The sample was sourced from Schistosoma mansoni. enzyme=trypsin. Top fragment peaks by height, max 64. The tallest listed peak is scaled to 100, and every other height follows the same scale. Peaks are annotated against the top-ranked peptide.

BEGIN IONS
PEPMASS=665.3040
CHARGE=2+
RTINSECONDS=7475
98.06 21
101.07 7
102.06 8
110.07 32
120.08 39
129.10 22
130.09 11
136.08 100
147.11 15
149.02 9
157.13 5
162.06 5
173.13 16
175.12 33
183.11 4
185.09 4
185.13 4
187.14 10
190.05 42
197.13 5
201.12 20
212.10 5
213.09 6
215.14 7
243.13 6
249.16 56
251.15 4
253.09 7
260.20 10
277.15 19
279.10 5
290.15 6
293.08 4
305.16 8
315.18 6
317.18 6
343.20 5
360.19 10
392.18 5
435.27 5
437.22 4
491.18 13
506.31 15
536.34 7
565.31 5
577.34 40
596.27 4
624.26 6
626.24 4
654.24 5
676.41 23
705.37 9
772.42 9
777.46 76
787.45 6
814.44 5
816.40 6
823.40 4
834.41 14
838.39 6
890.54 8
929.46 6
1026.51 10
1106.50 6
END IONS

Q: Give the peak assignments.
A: y_1-18 = 129.10, y_1-17 = 130.09, immonium Y = 136.08, y_1 = 147.11, a_1 = 162.06, b_1 = 190.05, y_2 = 260.20, internal-PDYD = 491.18, y_4 = 536.34, internal-PDYDY = 654.24, y_6 = 814.44, y_7 = 929.46, y_8 = 1026.51

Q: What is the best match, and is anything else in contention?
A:
#1 (+42.01)-M(+15.99)NPDYDYLLK, 0.99

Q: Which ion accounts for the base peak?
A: The peak at m/z 136.08 is the ion immonium Y, which here means the immonium ion of tyrosine.

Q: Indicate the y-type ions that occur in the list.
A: y1, y2, y4, y6, y7 and y8.